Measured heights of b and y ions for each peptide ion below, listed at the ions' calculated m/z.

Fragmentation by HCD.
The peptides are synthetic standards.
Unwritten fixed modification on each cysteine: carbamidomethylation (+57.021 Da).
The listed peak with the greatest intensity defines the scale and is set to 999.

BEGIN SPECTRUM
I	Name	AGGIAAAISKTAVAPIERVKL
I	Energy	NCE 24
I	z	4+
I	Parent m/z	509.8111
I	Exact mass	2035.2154
|Peak m/z|RelativeIntensity|ion|
|---|---|---|
|129.066|140|b2|
|132.102|20|y1|
|186.087|70|b3|
|299.171|110|b4|
|370.208|40|b5|
|427.777|200|y7 2+|
|441.246|20|b6|
|463.295|70|y8 2+|
|471.293|30|y13 3+|
|508.987|30|y14 3+|
|512.829|40|y9 2+|
|532.666|90|y15 3+|
|548.348|20|y10 2+|
|556.345|220|y16 3+|
|580.024|999|y17 3+|
|598.872|30|y11 2+|
|617.719|80|y18 3+|
|636.726|330|y19 3+|
|644.409|20|y5|
|655.733|340|y20 3+|
|662.919|20|y12 2+|
|706.435|50|y13 2+|
|757.493|10|y6|
|762.977|40|y14 2+|
|798.496|50|y15 2+|
|834.014|40|y16 2+|
|854.546|100|y7|
|869.533|40|y17 2+|
|925.583|20|y8|
END SPECTRUM

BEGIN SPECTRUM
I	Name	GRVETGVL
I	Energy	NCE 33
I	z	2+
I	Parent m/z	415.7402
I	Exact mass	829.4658
|Peak m/z|RelativeIntensity|ion|
|---|---|---|
|132.102|500|y1|
|214.130|40|b2|
|231.170|30|y2|
|300.659|10|b6 2+|
|313.198|10|b3|
|442.241|90|b4|
|518.282|20|y5|
|543.289|50|b5|
|600.310|999|b6|
|699.378|380|b7|
END SPECTRUM

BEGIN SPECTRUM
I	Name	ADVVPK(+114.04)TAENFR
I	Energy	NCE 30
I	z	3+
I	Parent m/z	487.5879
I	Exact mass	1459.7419
|Peak m/z|RelativeIntensity|ion|
|---|---|---|
|175.119|20|y1|
|187.071|70|b2|
|286.140|130|b3|
|385.208|10|b4|
|436.230|30|y3|
|490.251|30|y7 2+|
|538.778|999|y8 2+|
|565.273|40|y4|
|588.312|100|y9 2+|
|636.310|60|y5|
|737.358|150|y6|
|979.496|40|y7|
|1076.548|70|y8|
END SPECTRUM

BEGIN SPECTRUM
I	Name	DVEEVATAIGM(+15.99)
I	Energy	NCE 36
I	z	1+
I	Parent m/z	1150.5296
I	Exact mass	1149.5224
|Peak m/z|RelativeIntensity|ion|
|---|---|---|
|166.053|140|y1|
|215.103|250|b2|
|223.075|460|y2|
|336.159|210|y3|
|344.145|400|b3|
|407.196|80|y4|
|473.188|999|b4|
|508.244|50|y5|
|572.256|460|b5|
|579.281|50|y6|
|643.293|250|b6|
|678.349|10|y7|
|744.341|120|b7|
|815.378|60|b8|
END SPECTRUM

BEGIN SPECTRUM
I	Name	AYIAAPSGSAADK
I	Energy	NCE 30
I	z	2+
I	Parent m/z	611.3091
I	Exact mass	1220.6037
|Peak m/z|RelativeIntensity|ion|
|---|---|---|
|147.113|90|y1|
|235.108|450|b2|
|262.140|20|y2|
|333.177|30|y3|
|348.192|270|b3|
|366.680|100|y8 2+|
|402.198|60|y9 2+|
|404.214|20|y4|
|419.229|160|b4|
|490.266|70|b5|
|491.246|20|y5|
|494.259|20|y11 2+|
|548.267|60|y6|
|635.299|60|y7|
|732.352|999|y8|
|803.389|350|y9|
|874.427|500|y10|
|987.511|150|y11|
END SPECTRUM

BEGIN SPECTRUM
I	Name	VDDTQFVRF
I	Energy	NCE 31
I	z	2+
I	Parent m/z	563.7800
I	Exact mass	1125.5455
|Peak m/z|RelativeIntensity|ion|
|---|---|---|
|166.086|30|y1|
|215.103|569|b2|
|322.187|490|y2|
|330.130|300|b3|
|348.695|10|y5 2+|
|399.219|20|y6 2+|
|421.256|350|y3|
|431.177|130|b4|
|481.241|20|b8 2+|
|559.236|60|b5|
|568.324|759|y4|
|696.383|559|y5|
|706.304|50|b6|
|797.430|500|y6|
|912.457|999|y7|
|961.474|10|b8|
|1027.484|889|y8|
END SPECTRUM

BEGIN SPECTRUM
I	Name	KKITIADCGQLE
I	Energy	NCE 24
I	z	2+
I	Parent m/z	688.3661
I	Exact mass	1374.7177
|Peak m/z|RelativeIntensity|ion|
|---|---|---|
|148.060|80|y1|
|257.197|50|b2|
|261.145|350|y2|
|370.281|140|b3|
|389.203|20|y3|
|446.225|30|y4|
|471.329|70|b4|
|494.268|10|b9 2+|
|558.298|539|b10 2+|
|584.413|240|b5|
|614.840|999|b11 2+|
|655.450|150|b6|
|721.282|70|y6|
|770.477|240|b7|
|792.319|130|y7|
|905.403|40|y8|
|930.508|50|b8|
|987.529|50|b9|
|1006.451|40|y9|
|1115.588|290|b10|
|1119.535|20|y10|
|1228.672|30|b11|
|1247.630|20|y11|
END SPECTRUM